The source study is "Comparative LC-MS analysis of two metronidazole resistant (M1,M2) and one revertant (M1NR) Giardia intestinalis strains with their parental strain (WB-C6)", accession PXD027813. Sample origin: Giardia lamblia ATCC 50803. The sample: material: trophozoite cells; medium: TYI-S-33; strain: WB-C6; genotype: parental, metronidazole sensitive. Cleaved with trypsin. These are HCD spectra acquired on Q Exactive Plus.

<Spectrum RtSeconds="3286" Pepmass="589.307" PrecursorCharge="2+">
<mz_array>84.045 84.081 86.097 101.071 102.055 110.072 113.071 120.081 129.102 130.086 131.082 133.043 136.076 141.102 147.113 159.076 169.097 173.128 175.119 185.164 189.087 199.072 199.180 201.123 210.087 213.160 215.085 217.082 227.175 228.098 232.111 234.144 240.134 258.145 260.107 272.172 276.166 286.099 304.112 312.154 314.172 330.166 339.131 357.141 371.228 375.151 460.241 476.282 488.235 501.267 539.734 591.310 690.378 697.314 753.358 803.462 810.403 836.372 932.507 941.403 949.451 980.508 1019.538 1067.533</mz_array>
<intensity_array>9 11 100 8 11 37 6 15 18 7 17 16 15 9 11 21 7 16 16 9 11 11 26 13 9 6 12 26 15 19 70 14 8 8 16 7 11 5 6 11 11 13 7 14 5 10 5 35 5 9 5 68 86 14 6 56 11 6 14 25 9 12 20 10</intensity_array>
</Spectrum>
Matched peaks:
175.119  y1
276.166  y2
476.282  y4
591.310  y5
690.378  y6
803.462  y7
932.507  y8
1019.538  y9
159.076  b2
375.151  b4
488.235  b5
501.267  y9-H2O^2
228.098  b3-H2O
357.141  b4-H2O
131.082  a2
460.241  a5
173.128  internal SL-CO
185.164  internal LV-CO
189.087  internal SE-CO
199.072  internal SE-H2O
201.123  internal SL
213.160  internal LV
217.082  internal SE
304.112  internal SSE
312.154  internal SEL-H2O
330.166  internal SEL
84.045  immonium E-H2O
86.097  immonium L/I
102.055  immonium E
Putative peptide: ASSELVDSLTR
Conf.: 0.99
Mods: none; Intensity explained: 58%; Cleavages seen: 8 of 10; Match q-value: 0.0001; Species: Giardia intestinalis; Order taken from the database: A1-S2, S8-L9